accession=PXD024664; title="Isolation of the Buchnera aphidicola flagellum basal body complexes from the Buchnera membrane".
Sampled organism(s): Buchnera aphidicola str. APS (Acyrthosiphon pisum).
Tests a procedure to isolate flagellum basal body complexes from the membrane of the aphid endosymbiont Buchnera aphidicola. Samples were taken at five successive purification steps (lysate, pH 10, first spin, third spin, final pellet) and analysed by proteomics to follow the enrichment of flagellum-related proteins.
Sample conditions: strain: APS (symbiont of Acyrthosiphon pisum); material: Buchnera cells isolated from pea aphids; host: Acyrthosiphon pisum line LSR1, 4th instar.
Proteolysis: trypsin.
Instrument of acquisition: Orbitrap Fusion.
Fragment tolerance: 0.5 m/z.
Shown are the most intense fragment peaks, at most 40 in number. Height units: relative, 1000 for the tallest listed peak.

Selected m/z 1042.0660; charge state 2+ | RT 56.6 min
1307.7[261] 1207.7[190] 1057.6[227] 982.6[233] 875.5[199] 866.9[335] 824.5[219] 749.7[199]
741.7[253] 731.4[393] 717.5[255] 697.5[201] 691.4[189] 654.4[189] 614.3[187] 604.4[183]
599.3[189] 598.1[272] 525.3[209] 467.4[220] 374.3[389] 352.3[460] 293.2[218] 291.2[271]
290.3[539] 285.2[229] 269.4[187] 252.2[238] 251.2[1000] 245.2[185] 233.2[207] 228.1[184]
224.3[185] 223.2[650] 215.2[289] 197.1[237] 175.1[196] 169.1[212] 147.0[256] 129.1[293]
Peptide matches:
  HLTPFEVQELITAMVNIK, 90%
PTMs: none
Molecular formula: C95H155N23O27S
Monoisotopic mass: 2082.1183 Da
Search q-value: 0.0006
Protein: Flagellar motor switch protein FliG (fliG, P57176)
Residues: 27-44
Observed mass: 2082.117 Da
Order not fixed by the main ion series: H1-L2, P4-V7, Q8-I11, T12-A13, M14-V15, N16-K18
Identified fragments: {"251.2": "b(2)", "223.2": "a(2)", "352.3": "b(3)", "731.4": "b(13)-H2O++", "374.3": "y(3)", "866.9": "y(15)++", "129.1": "y(1)-H2O", "1307.7": "b(11)", "824.5": "b(7)", "233.2": "b(2)-H2O", "654.4": "b(11)++", "604.4": "y(5)"}